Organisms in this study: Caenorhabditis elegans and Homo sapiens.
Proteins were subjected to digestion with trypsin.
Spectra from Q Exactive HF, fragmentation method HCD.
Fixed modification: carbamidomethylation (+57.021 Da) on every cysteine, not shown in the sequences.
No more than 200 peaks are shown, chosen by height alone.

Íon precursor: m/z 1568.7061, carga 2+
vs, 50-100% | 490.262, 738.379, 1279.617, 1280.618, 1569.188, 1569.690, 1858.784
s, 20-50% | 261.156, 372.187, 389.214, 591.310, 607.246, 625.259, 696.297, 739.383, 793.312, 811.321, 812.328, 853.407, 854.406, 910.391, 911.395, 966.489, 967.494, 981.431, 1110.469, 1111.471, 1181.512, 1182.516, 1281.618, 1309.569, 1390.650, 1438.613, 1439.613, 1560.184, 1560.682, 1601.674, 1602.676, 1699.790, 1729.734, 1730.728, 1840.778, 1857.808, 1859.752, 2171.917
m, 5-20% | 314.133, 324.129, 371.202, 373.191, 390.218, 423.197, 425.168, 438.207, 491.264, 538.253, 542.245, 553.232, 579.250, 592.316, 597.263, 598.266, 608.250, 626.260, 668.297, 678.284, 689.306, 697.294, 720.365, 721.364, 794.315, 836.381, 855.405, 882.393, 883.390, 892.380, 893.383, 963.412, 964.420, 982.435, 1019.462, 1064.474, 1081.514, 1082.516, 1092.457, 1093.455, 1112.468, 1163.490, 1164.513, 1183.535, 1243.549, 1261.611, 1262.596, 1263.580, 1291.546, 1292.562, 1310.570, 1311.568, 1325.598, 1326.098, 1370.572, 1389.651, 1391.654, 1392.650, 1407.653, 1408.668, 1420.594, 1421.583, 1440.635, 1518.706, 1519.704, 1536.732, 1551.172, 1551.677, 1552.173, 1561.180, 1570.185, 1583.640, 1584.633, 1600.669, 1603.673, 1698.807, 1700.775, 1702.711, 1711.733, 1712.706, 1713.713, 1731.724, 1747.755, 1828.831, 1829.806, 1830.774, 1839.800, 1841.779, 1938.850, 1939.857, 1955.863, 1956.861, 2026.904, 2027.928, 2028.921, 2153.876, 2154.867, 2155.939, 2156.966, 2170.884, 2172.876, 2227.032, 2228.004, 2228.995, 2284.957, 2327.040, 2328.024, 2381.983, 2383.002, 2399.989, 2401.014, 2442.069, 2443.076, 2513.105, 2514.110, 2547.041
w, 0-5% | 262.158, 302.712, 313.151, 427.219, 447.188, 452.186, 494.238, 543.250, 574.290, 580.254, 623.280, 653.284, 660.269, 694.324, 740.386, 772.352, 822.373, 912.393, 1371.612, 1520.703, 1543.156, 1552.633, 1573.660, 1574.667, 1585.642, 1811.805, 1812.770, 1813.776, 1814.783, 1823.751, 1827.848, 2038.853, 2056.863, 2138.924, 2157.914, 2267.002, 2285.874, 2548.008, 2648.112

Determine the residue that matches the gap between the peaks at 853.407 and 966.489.
Observed 113.082, residue mass 113.084, matched to leucine or isoleucine (L/I).

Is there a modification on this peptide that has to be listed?
No modifications to list.

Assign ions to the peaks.
261.156  y3
262.158  y3 iso1
314.133  int(PTD)
324.129  int(HAD)
371.202  y4-H2O
372.187  y4-NH3
373.191  y4-NH3 iso1
389.214  y4
390.218  y4 iso1
423.197  int(HADV)
427.219  int(PTDI)
490.262  y5
491.264  y5 iso1
542.245  int(PTDID)
543.250  int(PTDID) iso1
574.290  y6-NH3
591.310  y6
592.316  y6 iso1
597.263  a6
598.266  a6 iso1
607.246  b6-H2O
608.250  b6-H2O iso1
625.259  b6
626.260  b6 iso1
668.297  a7
678.284  b7-H2O
696.297  b7
697.294  b7 iso1
720.365  y7-H2O
738.379  y7
739.383  y7 iso1
740.386  y7 iso2
793.312  b8-H2O
794.315  b8-H2O iso1
811.321  b8
812.328  b8 iso1
836.381  y8-NH3
853.407  y8
854.406  y8 iso1
855.405  y8 iso2
882.393  a9
883.390  a9 iso1
892.380  b9-H2O
893.383  b9-H2O iso1
910.391  b9
911.395  b9 iso1
912.393  b9 iso2
963.412  b10-H2O
964.420  b10-H2O iso1
966.489  y9
967.494  y9 iso1
981.431  b10
982.435  b10 iso1
1081.514  y10
1082.516  y10 iso1
1092.457  b11-H2O
1093.455  b11-H2O iso1
1110.469  b11
1111.471  b11 iso1
1112.468  b11 iso2
1163.490  b12-H2O
1181.512  b12
1182.516  b12 iso1
1261.611  y12-H2O
1262.596  y12-NH3
1279.617  y12
1280.618  y12 iso1
1281.618  y12 iso2
1291.546  b13-H2O
1309.569  b13
1310.570  b13 iso1
1311.568  b13 iso2
1389.651  y13-H2O
1390.650  y13-NH3
1391.654  y13-NH3 iso1
1392.650  y13-NH3 iso2
1420.594  b14-H2O
1421.583  b14-NH3
1438.613  b14
1439.613  b14 iso1
1518.706  y14-NH3
1519.704  y14-NH3 iso1
1520.703  y14-NH3 iso2
1560.184  p-NH3^2
1560.682  p-NH3^2 iso1
1561.180  p-NH3^2 iso2
1601.674  b15
1602.676  b15 iso1
1603.673  b15 iso2
1698.807  y15
1711.733  b16-H2O
1712.706  b16-NH3
1713.713  b16-NH3 iso1
1729.734  b16
1730.728  b16 iso1
1731.724  b16 iso2
1827.848  y16
1829.806  a17
1839.800  b17-H2O
1840.778  b17-NH3
1841.779  b17-NH3 iso1
1857.808  b17
2038.853  b19-NH3
2153.876  b20-NH3
2154.867  b20-NH3 iso1
2227.032  y20
2381.983  b22-NH3
2383.002  b22-NH3 iso1

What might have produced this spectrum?
EETGAHADVAEAQEYQQPTDIDFTTQGGK (99%)

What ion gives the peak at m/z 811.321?
The signal at m/z 811.321 is annotated b8: the first 8 residues (EETGAHAD), charge 1+.

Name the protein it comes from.
Small ribosomal subunit protein uS2 (rps-0, P46769, Caenorhabditis elegans), residues 218 to 246.

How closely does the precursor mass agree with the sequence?
The computed m/z is 1568.7025; the error is therefore +2.3 ppm.

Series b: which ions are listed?
b6, b7, b8, b9, b10, b11, b12, b13, b14, b15, b16 and b17.